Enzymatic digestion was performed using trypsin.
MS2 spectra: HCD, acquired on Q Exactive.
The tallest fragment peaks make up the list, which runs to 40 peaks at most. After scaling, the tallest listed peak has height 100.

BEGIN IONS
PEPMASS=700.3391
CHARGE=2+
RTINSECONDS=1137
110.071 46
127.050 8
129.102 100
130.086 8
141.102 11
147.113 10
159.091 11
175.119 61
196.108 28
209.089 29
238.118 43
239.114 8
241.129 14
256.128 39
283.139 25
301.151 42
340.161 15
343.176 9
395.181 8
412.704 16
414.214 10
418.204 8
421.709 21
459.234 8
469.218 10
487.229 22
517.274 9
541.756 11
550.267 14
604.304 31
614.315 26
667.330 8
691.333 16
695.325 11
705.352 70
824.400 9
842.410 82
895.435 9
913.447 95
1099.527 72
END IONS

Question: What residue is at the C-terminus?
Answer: Residue: arginine (R).

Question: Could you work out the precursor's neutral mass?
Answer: It comes to 1398.664 Da, via (m/z − 1.00728) × 2.

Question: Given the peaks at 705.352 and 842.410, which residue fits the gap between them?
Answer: That is a gap of 137.058, so it matches histidine (H) (residue mass 137.059).

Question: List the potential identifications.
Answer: [Carbamidomethyl]-DKWAHTSVQDR, probability 85%

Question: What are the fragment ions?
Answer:
y8 913.45
y7 842.41
y9 1099.53
y6 705.35
y1 175.12
imm H 110.07
b2 301.15
y5 604.30
y10^2+ 614.32
b2-18 283.14
b3 487.23
y7^2+ 421.71
precursor-18^2+ 691.33
y7-18^2+ 412.70
y9^2+ 550.27
imm W 159.09
b5 695.33
y9-17^2+ 541.76
b3-18 469.22
y4 517.27
y7-18 824.40
y8-18 895.44
y3 418.20
a3 459.23
int(WAH) 395.18
int(HT) 239.11
a5 667.33

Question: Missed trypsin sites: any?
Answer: Uncut after K2; total 1.

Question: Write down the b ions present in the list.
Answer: b2, b3 and b5.

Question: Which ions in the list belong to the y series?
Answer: y1, y3, y4, y5, y6, y7, y8, y9 and y10.

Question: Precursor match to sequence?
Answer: Calculated m/z 700.3393 implies an error of -0.3 ppm.